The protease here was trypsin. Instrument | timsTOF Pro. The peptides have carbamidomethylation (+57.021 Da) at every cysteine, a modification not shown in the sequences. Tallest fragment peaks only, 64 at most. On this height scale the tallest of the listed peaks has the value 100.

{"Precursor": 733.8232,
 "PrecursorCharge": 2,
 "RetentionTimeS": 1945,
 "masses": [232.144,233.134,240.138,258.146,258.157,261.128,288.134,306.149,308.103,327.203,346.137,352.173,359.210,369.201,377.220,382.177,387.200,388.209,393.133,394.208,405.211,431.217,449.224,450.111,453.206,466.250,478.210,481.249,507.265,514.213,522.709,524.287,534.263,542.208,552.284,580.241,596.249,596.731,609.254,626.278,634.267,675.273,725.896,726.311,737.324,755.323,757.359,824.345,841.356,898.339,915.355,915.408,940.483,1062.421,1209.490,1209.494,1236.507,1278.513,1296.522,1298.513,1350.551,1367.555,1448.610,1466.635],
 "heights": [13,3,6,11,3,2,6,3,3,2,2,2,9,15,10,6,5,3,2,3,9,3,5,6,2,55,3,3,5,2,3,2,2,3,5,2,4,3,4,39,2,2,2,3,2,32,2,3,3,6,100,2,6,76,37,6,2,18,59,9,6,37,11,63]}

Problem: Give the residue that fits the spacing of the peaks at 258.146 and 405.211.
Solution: Taking the difference yields 147.065, in agreement with phenylalanine (F), residue mass 147.068.

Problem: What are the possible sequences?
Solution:
#1 VASFFCECPHGR, 0.99

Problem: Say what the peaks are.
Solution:
- y2, 232.144
- b3-H2O, 240.138
- b3, 258.146
- y3-NH3, 352.173
- y3, 369.201
- a4, 377.220
- internal SFF, 382.177
- b4-H2O, 387.200
- b4, 405.211
- y4-NH3, 449.224
- internal CEC, 450.111
- y4, 466.250
- y8-H2O++, 522.709
- a5, 524.287
- b5-H2O, 534.263
- internal SFFC, 542.208
- b5, 552.284
- y9-H2O++, 596.249
- y9-NH3++, 596.731
- y5-NH3, 609.254
- y5, 626.278
- y11-H2O++, 675.273
- y6-H2O, 737.324
- y6, 755.323
- b7, 841.356
- y7-NH3, 898.339
- y7, 915.355
- y8, 1062.421
- y9, 1209.494
- y10-H2O, 1278.513
- y10, 1296.522
- y11-NH3, 1350.551
- y11, 1367.555
- parent, 1466.635

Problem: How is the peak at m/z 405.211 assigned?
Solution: The ion b4 accounts for m/z 405.211: the first 4 residues (VASF), charge 1+.

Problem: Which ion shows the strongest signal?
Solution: m/z 915.355, ion y7, the last 7 residues (CECPHGR), charge 1+.